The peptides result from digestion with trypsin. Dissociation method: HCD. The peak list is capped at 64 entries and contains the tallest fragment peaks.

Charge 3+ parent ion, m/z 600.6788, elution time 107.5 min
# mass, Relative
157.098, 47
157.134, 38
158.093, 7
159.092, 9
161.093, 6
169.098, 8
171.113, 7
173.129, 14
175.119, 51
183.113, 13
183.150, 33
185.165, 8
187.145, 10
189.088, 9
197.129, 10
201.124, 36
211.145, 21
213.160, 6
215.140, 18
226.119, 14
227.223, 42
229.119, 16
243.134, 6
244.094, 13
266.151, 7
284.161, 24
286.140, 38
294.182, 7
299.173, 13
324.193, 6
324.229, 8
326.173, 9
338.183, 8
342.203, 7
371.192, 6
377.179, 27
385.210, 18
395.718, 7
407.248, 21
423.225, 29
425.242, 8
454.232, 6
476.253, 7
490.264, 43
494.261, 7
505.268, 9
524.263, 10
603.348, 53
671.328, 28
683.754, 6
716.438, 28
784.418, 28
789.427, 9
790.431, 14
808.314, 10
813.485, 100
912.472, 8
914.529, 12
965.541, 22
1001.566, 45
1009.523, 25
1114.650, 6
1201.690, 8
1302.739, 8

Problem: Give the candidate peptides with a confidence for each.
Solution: GVEVLTSISTPLLLSDR, probability 0.99

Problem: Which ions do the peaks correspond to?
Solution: 813.49 -> y7 | 603.35 -> y5 | 175.12 -> y1 | 157.10 -> b2 | 1001.57 -> y9 | 490.26 -> y4 | 286.14 -> b3 | 201.12 -> internal SI | 183.15 -> internal PL-CO | 716.44 -> y6 | 377.18 -> y3 | 407.25 -> y7++ | 211.15 -> internal PL | 385.21 -> b4 | 215.14 -> internal LT | 229.12 -> internal VE | 173.13 -> internal SI-CO | 183.11 -> internal SI-H2O | 914.53 -> y8 | 187.15 -> internal LT-CO | 197.13 -> internal LT-H2O | 189.09 -> internal TS | 185.17 -> internal VL-CO | 324.23 -> internal PLL | 1302.74 -> y12 | 1201.69 -> y11 | 342.20 -> internal EVL | 158.09 -> y1-NH3 | 1114.65 -> y10 | 161.09 -> internal TS-CO | 213.16 -> internal VL | 324.19 -> internal EVL-H2O